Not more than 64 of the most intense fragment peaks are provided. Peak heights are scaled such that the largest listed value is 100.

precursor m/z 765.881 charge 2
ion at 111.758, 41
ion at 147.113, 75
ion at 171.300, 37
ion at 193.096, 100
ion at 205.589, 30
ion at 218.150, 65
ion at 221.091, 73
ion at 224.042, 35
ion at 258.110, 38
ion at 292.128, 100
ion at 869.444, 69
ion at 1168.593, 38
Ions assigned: y1 147.11; a2 193.10; y2 218.15; b2 221.09; internal AEG 258.11; b3 292.13; y8 869.44; y11 1168.59
Top candidate: GYAAEGIHGDLTQAK - 90%
Modified residues: none
Calculated monoisotopic mass: 1529.7474 Da
Cleavages seen: 6 of 14
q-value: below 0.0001
Protein match: DEAD-box ATP-dependent RNA helicase CshA (cshA, P96614)
Protein positions: 265-279
Neutral mass: 1529.747 Da
Order not fixed by the main ion series: G1-Y2, E5-I7, H8-Q13

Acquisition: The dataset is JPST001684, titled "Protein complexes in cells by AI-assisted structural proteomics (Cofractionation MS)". Sampled organism(s): Bacillus subtilis subsp. subtilis str. 168. The sample: strain: 168. For digestion, trypsin was used. Analysis was carried out on Q Exactive.